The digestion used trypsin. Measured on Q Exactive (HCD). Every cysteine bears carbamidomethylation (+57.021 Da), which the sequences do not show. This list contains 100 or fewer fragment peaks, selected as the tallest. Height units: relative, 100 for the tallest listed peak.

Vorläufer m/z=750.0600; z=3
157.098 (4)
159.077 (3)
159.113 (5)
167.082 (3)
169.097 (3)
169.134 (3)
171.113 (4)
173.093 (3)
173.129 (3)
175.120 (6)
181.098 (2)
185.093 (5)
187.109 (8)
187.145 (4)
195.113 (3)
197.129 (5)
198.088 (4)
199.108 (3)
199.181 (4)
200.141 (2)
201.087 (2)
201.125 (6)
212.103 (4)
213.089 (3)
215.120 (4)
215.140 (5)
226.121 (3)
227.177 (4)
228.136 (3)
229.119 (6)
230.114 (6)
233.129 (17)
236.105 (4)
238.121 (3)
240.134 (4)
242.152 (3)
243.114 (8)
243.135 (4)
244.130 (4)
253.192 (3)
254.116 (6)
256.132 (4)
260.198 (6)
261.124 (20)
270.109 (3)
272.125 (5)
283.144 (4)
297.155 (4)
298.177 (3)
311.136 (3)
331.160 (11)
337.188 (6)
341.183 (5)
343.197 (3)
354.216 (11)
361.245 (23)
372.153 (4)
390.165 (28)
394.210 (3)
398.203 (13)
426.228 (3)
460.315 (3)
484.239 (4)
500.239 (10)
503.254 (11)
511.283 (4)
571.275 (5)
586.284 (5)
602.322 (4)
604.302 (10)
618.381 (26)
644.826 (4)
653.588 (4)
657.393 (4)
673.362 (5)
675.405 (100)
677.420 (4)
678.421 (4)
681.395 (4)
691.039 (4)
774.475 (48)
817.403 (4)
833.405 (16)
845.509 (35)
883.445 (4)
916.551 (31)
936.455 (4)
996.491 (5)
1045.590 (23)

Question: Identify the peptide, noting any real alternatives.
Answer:
* [Acetyl]-AFELTQTPSSVEAAVGGTVTIK (99%)

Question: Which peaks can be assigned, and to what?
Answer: int(VG) at 157.098 | int(GT) at 159.077 | int(SV-CO) at 159.113 | int(PS-H2O) at 167.082 | int(SV-H2O) at 169.097 | int(AV) at 171.113 | int(EA-CO) at 173.093 | int(TV-CO) at 173.129 | int(TP-H2O) at 181.098 | int(PS) at 185.093 | int(SV) at 187.109 | int(LT-CO) at 187.145 | int(LT-H2O) at 197.129 | int(TP) at 199.108 | int(EA) at 201.087 | int(TV) at 201.125 | int(TQ-H2O) at 212.103 | int(LT) at 215.140 | int(AVG) at 228.136 | int(VE) at 229.119 | int(TQ) at 230.114 | a2 at 233.129 | int(AAV) at 242.152 | b2-H2O at 243.114 | int(EL) at 243.135 | int(PSS-H2O) at 254.116 | y2 at 260.198 | b2 at 261.124 | int(PSS) at 272.125 | int(TQT) at 331.160 | int(LTQ) at 343.197 | y3 at 361.245 | b3-H2O at 372.153 | b3 at 390.165 | y4 at 460.315 | int(PSSVE) at 500.239 | b4 at 503.254 | int(PSSVEA) at 571.275 | b5-H2O at 586.284 | b5 at 604.302 | y6 at 618.381 | y7-H2O at 657.393 | y7 at 675.405 | y8 at 774.475 | b7 at 833.405 | y9 at 845.509 | y10 at 916.551 | y11 at 1045.590

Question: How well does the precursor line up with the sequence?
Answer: theoretical_mz=750.0618; error=-2.3 ppm.